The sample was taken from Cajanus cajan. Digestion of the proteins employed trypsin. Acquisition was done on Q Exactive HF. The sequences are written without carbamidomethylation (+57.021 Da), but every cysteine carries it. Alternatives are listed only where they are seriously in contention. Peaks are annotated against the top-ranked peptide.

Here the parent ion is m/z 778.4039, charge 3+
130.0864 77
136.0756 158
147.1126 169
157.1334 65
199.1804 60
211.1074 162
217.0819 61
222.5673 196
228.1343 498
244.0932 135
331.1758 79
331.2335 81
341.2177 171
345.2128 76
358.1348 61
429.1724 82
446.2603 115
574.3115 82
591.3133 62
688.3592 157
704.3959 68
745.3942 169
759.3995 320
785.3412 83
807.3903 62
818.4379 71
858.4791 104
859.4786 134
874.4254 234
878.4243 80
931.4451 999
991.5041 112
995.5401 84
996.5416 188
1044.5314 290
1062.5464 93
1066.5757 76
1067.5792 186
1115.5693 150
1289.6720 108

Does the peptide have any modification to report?
No, none.

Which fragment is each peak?
147.1126 [y1 +K]; 331.2335 [y3 +AI]; 446.2603 [y4 +D]; 688.3592 [y6 +NQ]; 759.3995 [y7 +A]; 874.4254 [y8 +D]; 931.4451 [y9 +G]; 1044.5314 [y10 +L]; 1115.5693 [y11 +A]; 228.1343 [b2 +VQ]; 341.2177 [b3 +L]; 818.4379 [b7]; 1289.6720 [b12]; 130.0864 [y1-NH3]; 211.1074 [b2-NH3]; 217.0819 [int(SE)]; 244.0932 [int(QD)]; 358.1348 [int(NQD)]; 429.1724 [int(DANQ)]; 136.0756 [immonium Y]

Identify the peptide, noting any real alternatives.
VQLADKYLSEAALGDANQDAIK - firm, 99%